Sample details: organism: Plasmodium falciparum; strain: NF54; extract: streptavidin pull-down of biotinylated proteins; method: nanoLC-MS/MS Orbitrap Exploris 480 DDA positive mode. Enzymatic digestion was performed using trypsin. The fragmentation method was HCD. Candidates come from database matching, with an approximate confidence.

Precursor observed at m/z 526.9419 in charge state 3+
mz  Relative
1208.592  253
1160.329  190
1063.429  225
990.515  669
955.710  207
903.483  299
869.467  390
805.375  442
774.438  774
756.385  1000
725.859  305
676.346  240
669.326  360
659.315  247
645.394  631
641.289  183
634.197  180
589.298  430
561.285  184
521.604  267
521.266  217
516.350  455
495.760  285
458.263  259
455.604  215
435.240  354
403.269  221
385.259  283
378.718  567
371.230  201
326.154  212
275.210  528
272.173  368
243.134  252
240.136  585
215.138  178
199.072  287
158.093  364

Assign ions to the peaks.
275.210 = y2 +KK | 403.269 = y3 +Q | 516.350 = y4 +I | 645.394 = y5 +E | 774.438 = y6 +E | 903.483 = y7 +E | 990.515 = y8 +S | 495.760 = y8(2+) | 561.285 = y9(2+) +M | 1208.592 = y10 +S | 669.326 = y11(2+) +E | 725.859 = y12(2+) +I | 371.230 = b3 +KIE | 458.263 = b4 +S | 589.298 = b5 +M | 676.346 = b6 +S | 805.375 = b7 +E | 385.259 = y3-18 | 378.718 = y6-18(2+) | 659.315 = b6-17 | 521.266 = prec-17(3+) | 215.138 = IE-28 internal | 243.134 = IE internal | 521.604 = prec-17(3+) 13C

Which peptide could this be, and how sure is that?
#1 KIESMSEEEIQKK: 0.99